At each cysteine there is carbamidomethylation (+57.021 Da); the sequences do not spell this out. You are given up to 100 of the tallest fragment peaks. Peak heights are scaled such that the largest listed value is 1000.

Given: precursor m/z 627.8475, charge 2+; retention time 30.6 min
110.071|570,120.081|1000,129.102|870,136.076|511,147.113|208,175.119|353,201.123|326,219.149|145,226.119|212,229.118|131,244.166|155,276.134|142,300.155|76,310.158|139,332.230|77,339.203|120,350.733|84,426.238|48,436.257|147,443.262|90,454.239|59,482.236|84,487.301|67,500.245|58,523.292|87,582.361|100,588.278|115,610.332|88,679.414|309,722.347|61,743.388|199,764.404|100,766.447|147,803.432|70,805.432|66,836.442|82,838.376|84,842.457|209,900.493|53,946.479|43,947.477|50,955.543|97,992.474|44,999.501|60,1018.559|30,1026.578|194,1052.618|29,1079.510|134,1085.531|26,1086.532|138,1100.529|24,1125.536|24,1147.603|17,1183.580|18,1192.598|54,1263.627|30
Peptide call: EVALVK(bio)DVR, probable, 85%; something else, unlikely, 15%
Modified residues: biotinylation on K6; Formula: C55H95N15O16S; Intensity explained: 19%; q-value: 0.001; Source protein: Microtubule-associated protein 4 (MAP4, P27816); Measured neutral mass: 1253.680 Da; Residues the ladder does not order: E1-V2, K6-V8
Fragment annotation:
y1: 175.119
y4: 743.388
y5: 842.457
y6: 955.543
y7: 1026.578
b2: 229.118
b3: 300.155
a2: 201.123

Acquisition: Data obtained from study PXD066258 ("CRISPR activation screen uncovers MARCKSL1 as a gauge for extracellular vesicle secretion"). The sample derives from Homo sapiens. Peptides were produced with trypsin as the protease. Fragmentation by HCD.